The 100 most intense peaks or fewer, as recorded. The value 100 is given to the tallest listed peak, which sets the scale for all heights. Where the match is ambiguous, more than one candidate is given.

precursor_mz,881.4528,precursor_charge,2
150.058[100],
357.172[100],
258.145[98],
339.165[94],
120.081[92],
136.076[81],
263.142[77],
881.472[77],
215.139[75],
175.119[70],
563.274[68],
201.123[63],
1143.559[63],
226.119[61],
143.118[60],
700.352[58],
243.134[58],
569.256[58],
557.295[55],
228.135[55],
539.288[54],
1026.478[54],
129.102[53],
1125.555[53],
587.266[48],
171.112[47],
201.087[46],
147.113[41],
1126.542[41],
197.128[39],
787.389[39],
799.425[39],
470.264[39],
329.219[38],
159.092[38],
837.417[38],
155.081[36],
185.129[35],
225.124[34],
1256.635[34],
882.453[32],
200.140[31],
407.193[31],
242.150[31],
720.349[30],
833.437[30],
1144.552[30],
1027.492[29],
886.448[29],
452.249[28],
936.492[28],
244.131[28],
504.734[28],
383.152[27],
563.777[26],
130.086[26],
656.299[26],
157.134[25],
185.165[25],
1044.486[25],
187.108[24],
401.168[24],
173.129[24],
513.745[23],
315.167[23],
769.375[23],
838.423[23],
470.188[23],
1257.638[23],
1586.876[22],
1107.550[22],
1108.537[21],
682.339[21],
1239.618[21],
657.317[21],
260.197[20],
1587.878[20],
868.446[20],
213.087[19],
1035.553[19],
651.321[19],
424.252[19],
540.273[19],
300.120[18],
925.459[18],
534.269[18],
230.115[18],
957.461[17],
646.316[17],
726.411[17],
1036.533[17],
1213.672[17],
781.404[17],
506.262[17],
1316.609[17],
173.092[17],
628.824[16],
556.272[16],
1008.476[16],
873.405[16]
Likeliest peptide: EINLSPDSTSVIVSGLM, 99%
Chemical formula: C75H128N18O28S | Calculated monoisotopic mass: 1760.8866 Da | Mass error: +2.5 ppm | Cleavages seen: 13 of 16 | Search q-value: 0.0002 | Residues the ladder does not order: E1-I2, S8-T9, S14-G15
Assignments:
- y(1), 150.058
- a(2), 215.139
- b(2)-H2O, 225.124
- VSG-H2O internal, 226.119
- b(2), 243.134
- VSG internal, 244.131
- SGL internal, 258.145
- y(2), 263.142
- SPD internal, 300.120
- NLS internal, 315.167
- b(3)-H2O, 339.165
- b(3), 357.172
- PDST internal, 401.168
- y(4), 407.193
- b(4)-H2O, 452.249
- b(4), 470.264
- y(5), 506.262
- b(5)-H2O, 539.288
- b(5)-NH3, 540.273
- b(5), 557.295
- PDSTSV internal, 587.266
- b(7), 769.375
- b(9), 957.461
- b(10)-H2O, 1026.478
- b(10), 1044.486
- y(11), 1108.537
- b(11)-H2O, 1125.555
- b(11)-NH3, 1126.542
- b(11), 1143.559
- b(12)-NH3, 1239.618
- b(12), 1256.635
- b(12) M+1, 1257.638

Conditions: Sample details: strain: H9c2. For digestion, trypsin was used. The peptide ions were fragmented by HCD.